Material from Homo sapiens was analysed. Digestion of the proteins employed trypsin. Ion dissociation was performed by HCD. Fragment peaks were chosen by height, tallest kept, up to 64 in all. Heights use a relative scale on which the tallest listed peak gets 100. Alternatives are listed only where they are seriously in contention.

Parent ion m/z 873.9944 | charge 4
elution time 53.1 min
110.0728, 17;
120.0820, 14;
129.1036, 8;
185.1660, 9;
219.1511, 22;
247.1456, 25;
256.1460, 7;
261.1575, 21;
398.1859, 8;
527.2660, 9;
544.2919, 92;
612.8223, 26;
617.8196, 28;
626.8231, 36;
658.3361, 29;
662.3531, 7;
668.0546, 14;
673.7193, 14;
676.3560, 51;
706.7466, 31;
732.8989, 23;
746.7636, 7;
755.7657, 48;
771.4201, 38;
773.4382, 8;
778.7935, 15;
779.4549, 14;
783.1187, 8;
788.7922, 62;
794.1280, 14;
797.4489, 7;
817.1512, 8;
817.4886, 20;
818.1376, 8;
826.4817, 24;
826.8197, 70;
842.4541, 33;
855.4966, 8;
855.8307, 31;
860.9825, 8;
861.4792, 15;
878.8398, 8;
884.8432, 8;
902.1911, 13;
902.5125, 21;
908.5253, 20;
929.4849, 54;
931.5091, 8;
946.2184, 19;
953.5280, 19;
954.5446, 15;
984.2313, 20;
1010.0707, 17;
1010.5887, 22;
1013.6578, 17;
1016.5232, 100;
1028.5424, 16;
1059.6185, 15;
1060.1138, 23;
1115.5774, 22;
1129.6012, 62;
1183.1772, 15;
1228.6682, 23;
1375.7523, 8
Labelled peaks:
| m/z | ion |
|---|---|
| 261.1575 | y(2) |
| 544.2919 | y(4) |
| 658.3361 | y(5) |
| 771.4201 | y(6) |
| 842.4541 | y(7) |
| 1016.5232 | y(9) |
| 1129.6012 | y(10) |
| 1228.6682 | y(11) |
| 1375.7523 | y(12) |
| 929.4849 | b(9) |
| 1028.5424 | b(10) |
| 1115.5774 | b(11) |
| 626.8231 | b(12)++ |
| 676.3560 | b(13)++ |
| 732.8989 | b(14)++ |
| 860.9825 | b(16)++ |
| 953.5280 | b(18)++ |
| 1010.0707 | b(19)++ |
| 673.7193 | b(19)+++ |
| 1059.6185 | b(20)++ |
| 706.7466 | b(20)+++ |
| 755.7657 | b(21)+++ |
| 788.7922 | b(22)+++ |
| 826.4817 | b(23)+++ |
| 855.4966 | b(24)+++ |
| 129.1036 | y(1)-H2O |
| 527.2660 | y(4)-NH3 |
| 617.8196 | b(12)-H2O++ |
| 219.1511 | internal VF-CO |
| 247.1456 | internal VF |
| 398.1859 | internal NPW |
| 110.0728 | immonium H |
| 120.0820 | immonium F |
| 861.4792 | b(16)++ M+1 |
| 1060.1138 | b(20)++ M+1 |
Top hit: GLETGSREVVSHVIKQGKIVFVLSSALNPWNK
Conf.: 99%
Chemical formula: C158H258N44O45; Theoretical neutral mass: 3491.9253 Da; Precursor mass error: +6.6 ppm; Protein match: 4-hydroxyphenylpyruvate dioxygenase (HPD, P32754); Residues: 49-80; Protein's organism: Homo sapiens